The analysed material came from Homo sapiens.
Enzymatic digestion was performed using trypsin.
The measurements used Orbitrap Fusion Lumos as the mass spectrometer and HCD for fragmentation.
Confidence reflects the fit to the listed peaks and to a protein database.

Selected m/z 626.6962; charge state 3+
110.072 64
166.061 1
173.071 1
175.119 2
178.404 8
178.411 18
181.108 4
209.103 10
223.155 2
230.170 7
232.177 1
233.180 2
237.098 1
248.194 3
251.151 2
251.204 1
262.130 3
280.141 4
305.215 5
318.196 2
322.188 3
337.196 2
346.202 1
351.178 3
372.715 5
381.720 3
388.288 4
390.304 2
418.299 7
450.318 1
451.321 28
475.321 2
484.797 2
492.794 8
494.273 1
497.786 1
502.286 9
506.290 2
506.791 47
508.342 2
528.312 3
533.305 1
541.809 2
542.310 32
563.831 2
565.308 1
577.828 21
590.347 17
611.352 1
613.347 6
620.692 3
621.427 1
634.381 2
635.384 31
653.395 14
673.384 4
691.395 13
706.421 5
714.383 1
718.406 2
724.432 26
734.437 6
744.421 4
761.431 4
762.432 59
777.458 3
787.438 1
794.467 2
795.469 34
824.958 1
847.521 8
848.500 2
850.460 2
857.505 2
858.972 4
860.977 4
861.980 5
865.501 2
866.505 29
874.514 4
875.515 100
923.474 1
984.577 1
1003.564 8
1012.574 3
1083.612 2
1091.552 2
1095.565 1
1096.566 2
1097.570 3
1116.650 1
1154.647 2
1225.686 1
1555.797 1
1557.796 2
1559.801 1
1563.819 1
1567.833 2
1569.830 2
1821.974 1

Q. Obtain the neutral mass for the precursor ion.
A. Subtract 1.00728 from the m/z and multiply the result by 3: 1877.067 Da.

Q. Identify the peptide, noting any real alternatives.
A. (+304.21)-LGDTALHAAAW(+15.99)K(+304.21)
Assignment confidence: 90%
Alternatives: none close

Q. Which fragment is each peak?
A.
451.32 → y1
653.40 → y2
724.43 → y3
795.47 → y4
866.51 → y5
1003.56 → y6
502.29 → y6++
1116.65 → y7
418.30 → b1
475.32 → b2
590.35 → b3
691.40 → b4
762.43 → b5
875.52 → b6
1012.57 → b7
506.79 → b7++
1083.61 → b8
542.31 → b8++
1154.65 → b9
577.83 → b9++
1225.69 → b10
613.35 → b10++
714.38 → b11++
635.38 → y2-H2O
706.42 → y3-H2O
777.46 → y4-H2O
673.38 → b4-H2O
744.42 → b5-H2O
857.51 → b6-H2O
497.79 → b7-H2O++
533.31 → b8-H2O++
390.30 → a1
734.44 → a5
847.52 → a6
984.58 → a7
620.69 → prec-H2O+++
181.11 → internal HA-CO
209.10 → internal HA
223.16 → internal LH-CO
251.15 → internal LH
280.14 → internal HAA
322.19 → internal ALH
351.18 → internal HAAA
110.07 → imm. H
305.22 → whole tag

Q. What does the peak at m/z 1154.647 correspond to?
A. The peak at m/z 1154.647 comes from b9, that is, the first 9 residues (LGDTALHAA), charge 1+.